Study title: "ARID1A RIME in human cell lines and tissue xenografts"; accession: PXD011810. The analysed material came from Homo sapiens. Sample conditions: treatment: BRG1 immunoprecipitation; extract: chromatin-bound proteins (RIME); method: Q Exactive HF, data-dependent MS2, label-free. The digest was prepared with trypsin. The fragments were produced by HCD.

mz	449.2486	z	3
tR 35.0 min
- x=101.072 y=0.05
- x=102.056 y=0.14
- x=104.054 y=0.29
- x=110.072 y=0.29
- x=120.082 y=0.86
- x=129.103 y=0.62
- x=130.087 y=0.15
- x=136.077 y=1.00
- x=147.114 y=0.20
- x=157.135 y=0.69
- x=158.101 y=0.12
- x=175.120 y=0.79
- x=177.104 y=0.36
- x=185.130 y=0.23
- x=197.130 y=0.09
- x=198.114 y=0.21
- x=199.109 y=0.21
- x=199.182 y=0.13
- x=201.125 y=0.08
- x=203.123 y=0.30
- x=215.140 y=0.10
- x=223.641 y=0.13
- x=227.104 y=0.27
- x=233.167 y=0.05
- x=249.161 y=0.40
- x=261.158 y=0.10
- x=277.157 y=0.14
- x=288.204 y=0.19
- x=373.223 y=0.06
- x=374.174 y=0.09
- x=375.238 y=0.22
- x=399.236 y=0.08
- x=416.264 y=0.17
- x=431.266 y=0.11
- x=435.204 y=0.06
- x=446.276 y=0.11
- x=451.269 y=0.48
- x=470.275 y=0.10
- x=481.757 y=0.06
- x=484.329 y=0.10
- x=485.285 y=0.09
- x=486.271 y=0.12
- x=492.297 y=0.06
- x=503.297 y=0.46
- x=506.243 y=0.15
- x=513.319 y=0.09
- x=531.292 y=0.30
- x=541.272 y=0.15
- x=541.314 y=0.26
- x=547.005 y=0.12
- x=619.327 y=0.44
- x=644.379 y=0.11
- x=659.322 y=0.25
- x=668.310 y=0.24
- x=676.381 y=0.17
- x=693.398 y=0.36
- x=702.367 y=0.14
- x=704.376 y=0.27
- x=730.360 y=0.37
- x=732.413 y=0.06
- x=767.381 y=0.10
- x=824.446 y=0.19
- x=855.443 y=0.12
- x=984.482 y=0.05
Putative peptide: LREMEALQSLR (0.99)
Mods: none | Molecular formula: C56H100N18O18S | Precursor error: +4.2 ppm | Bonds covered: 7 of 10 | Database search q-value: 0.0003 | Protein: Lysine-specific demethylase 5B (KDM5B, Q9UGL1) | Position in protein: 1150-1160 | Taxon: Homo sapiens | Stretches of unproven order: L1-E3, M4-E5
Peak assignments:
175.120	y1
503.297	y4
730.360	b6
104.054	Imm-M
659.322	b5
375.238	y3
288.204	y2
102.056	Imm-E
702.367	a6
486.271	y4-NH3
485.285	y4-H2O
399.236	b3
101.072	Imm-Q